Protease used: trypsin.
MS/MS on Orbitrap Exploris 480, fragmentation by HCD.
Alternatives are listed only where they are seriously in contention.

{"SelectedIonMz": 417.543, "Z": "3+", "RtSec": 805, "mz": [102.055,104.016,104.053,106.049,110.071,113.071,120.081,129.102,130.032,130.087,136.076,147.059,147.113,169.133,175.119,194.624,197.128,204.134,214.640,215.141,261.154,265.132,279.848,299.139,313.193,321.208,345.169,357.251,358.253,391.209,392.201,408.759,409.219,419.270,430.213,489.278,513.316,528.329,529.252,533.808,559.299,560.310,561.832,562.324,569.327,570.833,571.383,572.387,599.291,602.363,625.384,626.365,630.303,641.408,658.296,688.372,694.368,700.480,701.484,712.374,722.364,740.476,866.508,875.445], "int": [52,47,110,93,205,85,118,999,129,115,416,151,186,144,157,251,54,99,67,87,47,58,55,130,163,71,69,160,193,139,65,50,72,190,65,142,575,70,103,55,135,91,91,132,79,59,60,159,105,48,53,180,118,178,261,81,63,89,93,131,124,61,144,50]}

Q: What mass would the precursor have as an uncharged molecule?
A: The neutral mass is 1249.607 Da, from (m/z − 1.00728) × 3.

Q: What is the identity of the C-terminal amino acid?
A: Lysine (K)

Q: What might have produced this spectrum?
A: SRFPAYHMNK [99%]

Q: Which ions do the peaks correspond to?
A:
- 129.102: y1-H2O
- 136.076: immonium Y
- 110.071: immonium H
- 147.113: y1
- 391.209: b3
- 559.299: b5
- 722.364: b6
- 120.081: immonium F
- 130.087: y1-NH3
- 104.053: immonium M
- 529.252: y4
- 430.213: b7(2+)
- 392.201: y3
- 694.368: a6
- 265.132: y4(2+)
- 261.154: y2

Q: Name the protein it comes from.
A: MmcQ/YjbR family DNA-binding protein (Amuc_0880, B2UQH8), residues 195 to 204.